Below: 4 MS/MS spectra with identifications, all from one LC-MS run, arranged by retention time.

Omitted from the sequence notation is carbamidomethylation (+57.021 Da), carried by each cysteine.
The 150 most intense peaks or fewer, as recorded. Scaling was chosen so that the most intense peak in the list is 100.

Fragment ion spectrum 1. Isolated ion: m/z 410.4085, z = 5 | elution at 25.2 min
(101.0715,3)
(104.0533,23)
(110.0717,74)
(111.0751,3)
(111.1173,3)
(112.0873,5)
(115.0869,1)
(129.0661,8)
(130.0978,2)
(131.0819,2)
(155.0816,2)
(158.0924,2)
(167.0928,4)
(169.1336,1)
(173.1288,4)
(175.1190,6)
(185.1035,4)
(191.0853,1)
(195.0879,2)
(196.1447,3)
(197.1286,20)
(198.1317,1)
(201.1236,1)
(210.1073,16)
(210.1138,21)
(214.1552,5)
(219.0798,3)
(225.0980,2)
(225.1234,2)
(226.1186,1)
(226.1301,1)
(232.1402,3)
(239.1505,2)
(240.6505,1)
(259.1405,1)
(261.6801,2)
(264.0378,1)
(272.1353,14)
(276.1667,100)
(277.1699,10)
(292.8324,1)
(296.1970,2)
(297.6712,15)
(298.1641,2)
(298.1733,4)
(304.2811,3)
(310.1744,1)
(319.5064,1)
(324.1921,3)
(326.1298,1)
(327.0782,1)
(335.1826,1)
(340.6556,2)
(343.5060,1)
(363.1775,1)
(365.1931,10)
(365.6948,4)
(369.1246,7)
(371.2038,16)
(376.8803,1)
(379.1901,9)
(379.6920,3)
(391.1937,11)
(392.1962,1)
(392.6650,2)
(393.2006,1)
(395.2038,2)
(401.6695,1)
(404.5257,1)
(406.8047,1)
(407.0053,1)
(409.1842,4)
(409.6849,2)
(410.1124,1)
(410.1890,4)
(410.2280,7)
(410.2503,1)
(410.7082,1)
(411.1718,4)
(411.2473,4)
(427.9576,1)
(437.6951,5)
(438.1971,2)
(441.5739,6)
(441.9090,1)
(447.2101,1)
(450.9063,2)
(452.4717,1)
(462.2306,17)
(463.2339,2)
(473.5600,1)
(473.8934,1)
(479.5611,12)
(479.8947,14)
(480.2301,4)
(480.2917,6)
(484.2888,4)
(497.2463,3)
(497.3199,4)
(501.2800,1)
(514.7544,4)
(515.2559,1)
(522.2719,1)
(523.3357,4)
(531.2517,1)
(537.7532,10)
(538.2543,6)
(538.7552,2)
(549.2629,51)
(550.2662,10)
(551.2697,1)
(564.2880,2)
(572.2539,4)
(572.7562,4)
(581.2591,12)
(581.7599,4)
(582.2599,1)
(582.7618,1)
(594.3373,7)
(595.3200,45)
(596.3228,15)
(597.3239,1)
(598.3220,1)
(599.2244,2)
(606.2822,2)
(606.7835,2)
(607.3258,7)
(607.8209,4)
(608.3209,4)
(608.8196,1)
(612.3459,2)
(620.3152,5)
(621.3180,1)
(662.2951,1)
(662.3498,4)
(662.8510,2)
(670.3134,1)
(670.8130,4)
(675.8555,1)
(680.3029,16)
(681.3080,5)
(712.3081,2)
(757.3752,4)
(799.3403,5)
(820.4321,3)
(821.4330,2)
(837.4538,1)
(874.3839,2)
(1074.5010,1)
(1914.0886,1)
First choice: QIVRDPGAHSLGHMSADTR (99%)
Chemical formula: C84H138N30O28S
Assigned peaks: 101.0715 [a1], 104.0533 [imm M], 110.0717 [imm H], 111.0751 [imm H isotope], 112.0873 [imm R-NH3], 129.0661 [int(GA)], 155.0816 [int(PG)], 158.0924 [y1-NH3], 167.0928 [int(GH-CO)], 173.1288 [int(SL-CO)], 175.1190 [y1], 191.0853 [int(MS-CO)], 195.0879 [int(GH)], 201.1236 [int(SL)], 214.1552 [a2], 219.0798 [int(MS)], 225.0980 [int(HS)], 225.1234 [b2-NH3], 226.1186 [int(PGA)], 240.6505 [b4-NH3^2], 259.1405 [y2-NH3], 272.1353 [int(RD)], 276.1667 [y2], 277.1699 [y2 isotope], 297.6712 [b5-H2O^2], 298.1641 [b5-NH3^2], 298.1733 [b5-H2O^2 isotope], 324.1921 [b3-NH3], 326.1298 [int(GHM)], 340.6556 [y6^2], 363.1775 [int(PGAH)], 371.2038 [int(VRD)], 391.1937 [y3], 392.1962 [y3 isotope], 395.2038 [int(HSLG)], 404.5257 [y11^3], 406.8047 [p-H2O^5], 407.0053 [p-NH3^5], 437.6951 [y8^2], 438.1971 [y8^2 isotope], 447.2101 [y13^3], 462.2306 [y4], 463.2339 [y4 isotope], 479.5611 [y14^3], 479.8947 [y14^3 isotope], 480.2301 [y14^3 2nd isotope], 480.2917 [b4-NH3], 484.2888 [int(IVRD)], 497.3199 [b4], 522.2719 [b10-H2O^2], 531.2517 [y5-H2O], 537.7532 [y10^2], 538.2543 [y10^2 isotope], 538.7552 [y10^2 2nd isotope], 549.2629 [y5], 550.2662 [y5 isotope], 551.2697 [y5 2nd isotope], 594.3373 [b5-H2O], 595.3200 [b5-NH3], 596.3228 [b5-NH3 isotope], 597.3239 [b5-NH3 2nd isotope], 606.2822 [y11^2], 606.7835 [y11^2 isotope], 607.3258 [b12-H2O^2], 612.3459 [b5], 662.2951 [y6-H2O], 670.3134 [y13^2], 675.8555 [b13-H2O^2], 680.3029 [y6], 681.3080 [y6 isotope], 820.4321 [b8-NH3], 821.4330 [b8-NH3 isotope], 837.4538 [b8], 874.3839 [y8], 1074.5010 [y10]

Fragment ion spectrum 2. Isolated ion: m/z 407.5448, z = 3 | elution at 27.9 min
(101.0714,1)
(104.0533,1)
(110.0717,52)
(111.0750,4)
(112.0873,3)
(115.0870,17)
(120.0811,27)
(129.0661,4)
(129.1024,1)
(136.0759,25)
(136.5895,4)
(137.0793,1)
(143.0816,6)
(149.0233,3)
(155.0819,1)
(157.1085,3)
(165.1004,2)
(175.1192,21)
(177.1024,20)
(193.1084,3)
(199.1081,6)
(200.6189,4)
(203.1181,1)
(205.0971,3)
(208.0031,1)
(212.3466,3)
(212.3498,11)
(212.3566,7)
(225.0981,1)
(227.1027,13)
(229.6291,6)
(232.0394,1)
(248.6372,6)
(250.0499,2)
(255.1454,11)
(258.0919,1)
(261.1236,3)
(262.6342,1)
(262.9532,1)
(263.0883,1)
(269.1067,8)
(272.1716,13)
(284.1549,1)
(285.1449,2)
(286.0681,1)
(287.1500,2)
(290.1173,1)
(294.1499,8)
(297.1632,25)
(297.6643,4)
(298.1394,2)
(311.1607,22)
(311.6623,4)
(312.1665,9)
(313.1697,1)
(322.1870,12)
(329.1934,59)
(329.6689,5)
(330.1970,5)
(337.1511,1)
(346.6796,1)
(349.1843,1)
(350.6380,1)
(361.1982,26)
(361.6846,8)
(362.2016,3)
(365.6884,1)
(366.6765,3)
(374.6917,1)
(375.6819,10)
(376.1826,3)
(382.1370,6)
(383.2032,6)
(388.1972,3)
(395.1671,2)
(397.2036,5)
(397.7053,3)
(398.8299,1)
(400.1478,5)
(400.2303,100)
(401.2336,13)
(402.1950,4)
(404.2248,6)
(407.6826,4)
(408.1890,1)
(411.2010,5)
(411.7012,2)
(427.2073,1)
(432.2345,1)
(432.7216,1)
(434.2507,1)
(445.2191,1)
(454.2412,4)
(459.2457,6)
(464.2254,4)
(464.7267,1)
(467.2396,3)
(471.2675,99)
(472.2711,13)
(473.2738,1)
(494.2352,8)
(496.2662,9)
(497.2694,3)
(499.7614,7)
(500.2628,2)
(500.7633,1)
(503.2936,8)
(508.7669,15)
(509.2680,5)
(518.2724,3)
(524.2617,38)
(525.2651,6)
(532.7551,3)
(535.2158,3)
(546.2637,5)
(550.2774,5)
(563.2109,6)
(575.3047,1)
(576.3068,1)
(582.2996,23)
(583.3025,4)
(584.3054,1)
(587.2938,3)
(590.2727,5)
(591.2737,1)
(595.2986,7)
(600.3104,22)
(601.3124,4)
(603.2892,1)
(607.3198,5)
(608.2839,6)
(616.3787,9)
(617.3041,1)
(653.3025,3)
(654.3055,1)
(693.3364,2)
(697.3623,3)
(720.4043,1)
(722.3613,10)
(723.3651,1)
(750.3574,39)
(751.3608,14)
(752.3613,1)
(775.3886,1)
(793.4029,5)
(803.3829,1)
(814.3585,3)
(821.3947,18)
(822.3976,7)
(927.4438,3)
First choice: GFRYPEAAGPR (99%)
Chemical formula: C55H81N17O15
Assigned peaks: 101.0714 [int(AG-CO)], 112.0873 [imm R-NH3], 115.0870 [int(AA-CO)], 120.0811 [imm F], 129.0661 [int(AG)], 136.0759 [imm Y], 136.5895 [y2^2], 137.0793 [imm Y isotope], 143.0816 [int(AA)], 155.0819 [int(GP)], 157.1085 [y1-H2O], 165.1004 [y3^2], 175.1192 [y1], 177.1024 [a2], 199.1081 [int(PE-CO)], 200.6189 [y4^2], 205.0971 [b2], 227.1027 [int(PE)], 255.1454 [y2-NH3], 261.1236 [int(YP)], 262.6342 [b4^2], 272.1716 [y2], 298.1394 [int(PEA)], 311.1607 [b5^2], 311.6623 [b5^2 isotope], 329.1934 [y3], 330.1970 [y3 isotope], 349.1843 [y7^2], 361.1982 [b3], 362.2016 [b3 isotope], 366.6765 [b6-H2O^2], 375.6819 [b6^2], 376.1826 [b6^2 isotope], 383.2032 [y4-NH3], 400.2303 [y4], 401.2336 [y4 isotope], 402.1950 [b7-H2O^2], 411.2010 [b7^2], 411.7012 [b7^2 isotope], 454.2412 [y5-NH3], 467.2396 [int(FRY)], 471.2675 [y5], 472.2711 [y5 isotope], 473.2738 [y5 2nd isotope], 496.2662 [a4], 497.2694 [a4 isotope], 499.7614 [y9-H2O^2], 500.2628 [y9-H2O^2 isotope], 500.7633 [y9-H2O^2 2nd isotope], 508.7669 [y9^2], 509.2680 [y9^2 isotope], 524.2617 [b4], 525.2651 [b4 isotope], 546.2637 [int(RYPE)], 582.2996 [y10^2], 600.3104 [y6], 601.3124 [y6 isotope], 697.3623 [y7], 722.3613 [a6], 723.3651 [a6 isotope], 750.3574 [b6], 751.3608 [b6 isotope], 752.3613 [b6 2nd isotope], 793.4029 [a7], 803.3829 [b7-H2O], 821.3947 [b7], 822.3976 [b7 isotope]

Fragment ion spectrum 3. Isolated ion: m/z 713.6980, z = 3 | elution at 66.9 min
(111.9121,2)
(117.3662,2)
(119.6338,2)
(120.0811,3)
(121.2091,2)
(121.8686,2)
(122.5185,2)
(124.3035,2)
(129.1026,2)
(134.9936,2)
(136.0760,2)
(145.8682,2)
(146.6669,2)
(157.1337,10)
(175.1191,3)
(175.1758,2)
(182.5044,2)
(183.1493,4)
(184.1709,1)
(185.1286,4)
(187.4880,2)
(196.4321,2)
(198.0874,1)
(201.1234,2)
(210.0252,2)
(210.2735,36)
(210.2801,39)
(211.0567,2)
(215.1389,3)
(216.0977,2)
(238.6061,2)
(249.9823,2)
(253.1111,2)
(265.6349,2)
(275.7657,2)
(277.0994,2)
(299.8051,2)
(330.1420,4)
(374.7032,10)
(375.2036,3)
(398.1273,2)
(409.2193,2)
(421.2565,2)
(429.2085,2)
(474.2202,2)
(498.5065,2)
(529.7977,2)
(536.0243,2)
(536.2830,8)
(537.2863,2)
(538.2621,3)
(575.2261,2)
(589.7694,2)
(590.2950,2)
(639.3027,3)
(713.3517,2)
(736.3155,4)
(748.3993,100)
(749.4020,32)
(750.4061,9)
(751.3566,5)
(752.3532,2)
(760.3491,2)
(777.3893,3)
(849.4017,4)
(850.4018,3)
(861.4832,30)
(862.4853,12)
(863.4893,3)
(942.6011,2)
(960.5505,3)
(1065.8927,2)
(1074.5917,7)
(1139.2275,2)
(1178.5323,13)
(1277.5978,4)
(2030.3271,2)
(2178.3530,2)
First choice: LASSDDFISQNVIPLEAYR isolated at M+1 (90%)
Chemical formula: C95H148N24O32
Assigned peaks: 120.0811 [imm F], 136.0760 [imm Y], 157.1337 [a2], 175.1191 [y1], 185.1286 [b2], 198.0874 [int(SQ-H2O)], 201.1234 [int(IS)], 216.0977 [int(SQ)], 330.1420 [int(SQN)], 374.7032 [y6^2], 375.2036 [y6^2 isotope], 409.2193 [y3], 429.2085 [int(SQNV)], 474.2202 [b5], 538.2621 [y4], 736.3155 [b7], 748.3993 [y6], 749.4020 [y6 isotope], 750.4061 [y6 2nd isotope], 849.4017 [b8], 850.4018 [b8 isotope], 861.4832 [y7], 862.4853 [y7 isotope], 863.4893 [y7 2nd isotope], 960.5505 [y8], 1074.5917 [y9], 1178.5323 [b11], 1277.5978 [b12]

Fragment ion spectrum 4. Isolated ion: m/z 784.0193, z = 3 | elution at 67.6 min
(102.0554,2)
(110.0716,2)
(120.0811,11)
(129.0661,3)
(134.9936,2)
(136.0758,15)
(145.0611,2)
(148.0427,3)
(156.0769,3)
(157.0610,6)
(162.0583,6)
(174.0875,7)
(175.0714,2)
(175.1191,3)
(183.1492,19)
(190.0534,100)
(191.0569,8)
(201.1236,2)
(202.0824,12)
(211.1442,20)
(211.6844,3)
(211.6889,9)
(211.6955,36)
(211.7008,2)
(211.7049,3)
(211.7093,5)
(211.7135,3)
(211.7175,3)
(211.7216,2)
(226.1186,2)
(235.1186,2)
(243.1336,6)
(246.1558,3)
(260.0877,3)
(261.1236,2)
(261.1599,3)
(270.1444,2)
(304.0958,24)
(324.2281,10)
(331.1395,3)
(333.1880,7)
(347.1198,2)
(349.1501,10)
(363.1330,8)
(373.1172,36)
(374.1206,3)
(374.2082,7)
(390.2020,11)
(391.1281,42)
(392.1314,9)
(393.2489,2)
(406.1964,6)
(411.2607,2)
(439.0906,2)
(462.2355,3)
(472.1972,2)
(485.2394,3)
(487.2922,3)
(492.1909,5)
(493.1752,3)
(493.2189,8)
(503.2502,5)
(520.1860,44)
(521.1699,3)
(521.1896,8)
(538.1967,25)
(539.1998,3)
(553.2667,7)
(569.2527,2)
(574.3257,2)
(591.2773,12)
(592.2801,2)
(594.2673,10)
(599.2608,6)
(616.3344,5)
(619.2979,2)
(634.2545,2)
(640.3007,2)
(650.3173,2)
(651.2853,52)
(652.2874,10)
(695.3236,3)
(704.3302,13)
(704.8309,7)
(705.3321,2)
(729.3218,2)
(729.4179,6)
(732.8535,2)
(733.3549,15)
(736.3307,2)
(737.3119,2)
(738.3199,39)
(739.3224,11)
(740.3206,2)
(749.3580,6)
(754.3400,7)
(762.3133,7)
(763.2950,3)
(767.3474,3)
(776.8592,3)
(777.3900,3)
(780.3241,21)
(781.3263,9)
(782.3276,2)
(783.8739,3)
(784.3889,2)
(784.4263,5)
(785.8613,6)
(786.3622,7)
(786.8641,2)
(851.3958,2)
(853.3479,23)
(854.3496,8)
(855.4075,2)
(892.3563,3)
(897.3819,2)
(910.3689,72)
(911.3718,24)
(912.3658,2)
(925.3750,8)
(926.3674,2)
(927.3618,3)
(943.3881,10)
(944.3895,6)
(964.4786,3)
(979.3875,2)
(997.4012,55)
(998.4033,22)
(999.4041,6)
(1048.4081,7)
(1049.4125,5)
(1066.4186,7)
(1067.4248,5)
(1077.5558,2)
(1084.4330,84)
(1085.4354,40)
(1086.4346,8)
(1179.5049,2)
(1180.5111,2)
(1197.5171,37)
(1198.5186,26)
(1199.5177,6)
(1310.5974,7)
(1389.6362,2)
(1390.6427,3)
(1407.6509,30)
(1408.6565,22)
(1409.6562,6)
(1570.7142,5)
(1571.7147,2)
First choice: (+42.01)-M(+15.99)NSFLEYPILSSGDSGTCSAR (99%)
Chemical formula: C98H152N26O37S2
Assigned peaks: 102.0554 [imm E], 120.0811 [imm F], 136.0758 [imm Y], 145.0611 [int(SG)], 157.0610 [int(SS-H2O)], 162.0583 [a1], 174.0875 [int(NS-CO)], 175.0714 [int(SS)], 175.1191 [y1], 183.1492 [int(PI-CO)], 190.0534 [b1], 191.0569 [b1 isotope], 201.1236 [int(LS)], 202.0824 [int(NS)], 211.1442 [int(PI)], 243.1336 [int(LE)], 246.1558 [y2], 260.0877 [int(SGD)], 261.1236 [int(YP)], 261.1599 [int(FL)], 304.0958 [b2], 324.2281 [int(PIL)], 331.1395 [int(NSF-H2O)], 333.1880 [y3], 347.1198 [int(SSGD)], 349.1501 [int(NSF)], 363.1330 [a3], 373.1172 [b3-H2O], 374.1206 [b3-H2O isotope], 374.2082 [int(YPI)], 390.2020 [int(FLE)], 391.1281 [b3], 392.1314 [b3 isotope], 406.1964 [int(LEY)], 411.2607 [int(PILS)], 462.2355 [int(NSFL)], 487.2922 [int(YPIL)], 493.2189 [y4], 503.2502 [int(LEYP)], 520.1860 [b4-H2O], 521.1699 [b4-NH3], 521.1896 [b4-H2O isotope], 538.1967 [b4], 539.1998 [b4 isotope], 553.2667 [int(FLEY)], 594.2673 [y5], 599.2608 [y12^2], 634.2545 [b5-NH3], 651.2853 [b5], 652.2874 [b5 isotope], 695.3236 [y14-H2O^2], 704.3302 [y14^2], 704.8309 [y14^2 isotope], 705.3321 [y14^2 2nd isotope], 738.3199 [y7], 739.3224 [y7 isotope], 740.3206 [y7 2nd isotope], 762.3133 [b6-H2O], 763.2950 [b6-NH3], 776.8592 [y15-H2O^2], 780.3241 [b6], 781.3263 [b6 isotope], 782.3276 [b6 2nd isotope], 785.8613 [y15^2], 786.3622 [y15^2 isotope], 786.8641 [y15^2 2nd isotope], 853.3479 [y8], 854.3496 [y8 isotope], 892.3563 [y9-H2O], 910.3689 [y9], 911.3718 [y9 isotope], 925.3750 [b7-H2O], 943.3881 [b7], 944.3895 [b7 isotope], 979.3875 [y10-H2O], 997.4012 [y10], 998.4033 [y10 isotope], 999.4041 [y10 2nd isotope], 1066.4186 [y11-H2O], 1067.4248 [y11-H2O isotope], 1084.4330 [y11], 1085.4354 [y11 isotope], 1086.4346 [y11 2nd isotope], 1179.5049 [y12-H2O], 1180.5111 [y12-H2O isotope], 1197.5171 [y12], 1198.5186 [y12 isotope], 1199.5177 [y12 2nd isotope], 1310.5974 [y13], 1389.6362 [y14-H2O], 1390.6427 [y14-H2O isotope], 1407.6509 [y14], 1408.6565 [y14 isotope], 1409.6562 [y14 2nd isotope], 1570.7142 [y15], 1571.7147 [y15 isotope]

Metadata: The sample was taken from Homo sapiens. Sample conditions: strain: U2OS; material: cells; extract: SUMO-modified peptides enriched; method: Q Exactive HF, fractionated; fraction: fraction 4. The enzyme used for digestion was trypsin. MS2 fragmentation method: HCD.